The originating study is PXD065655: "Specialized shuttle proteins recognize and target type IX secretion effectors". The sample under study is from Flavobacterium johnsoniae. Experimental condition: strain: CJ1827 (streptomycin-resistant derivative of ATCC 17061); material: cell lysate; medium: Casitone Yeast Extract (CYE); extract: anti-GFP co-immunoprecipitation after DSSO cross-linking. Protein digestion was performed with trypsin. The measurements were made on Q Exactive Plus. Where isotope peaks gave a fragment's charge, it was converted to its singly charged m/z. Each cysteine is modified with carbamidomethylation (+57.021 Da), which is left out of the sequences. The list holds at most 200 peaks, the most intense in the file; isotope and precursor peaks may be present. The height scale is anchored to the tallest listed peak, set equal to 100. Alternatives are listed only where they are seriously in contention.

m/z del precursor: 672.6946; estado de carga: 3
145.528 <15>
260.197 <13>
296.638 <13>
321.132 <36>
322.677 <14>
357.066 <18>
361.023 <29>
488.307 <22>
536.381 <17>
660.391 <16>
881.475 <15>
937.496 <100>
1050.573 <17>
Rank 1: AGYYPTLSLLGGYTALDLK
How sure: likely
Next best: AGYYPTISLLGGYTALDLK (long shot)
Precursor neutral mass: 2015.062 Da
Fragment annotation (first sequence):
260.197 → y2
488.307 → y4
660.391 → y6
937.496 → y9
1050.573 → y10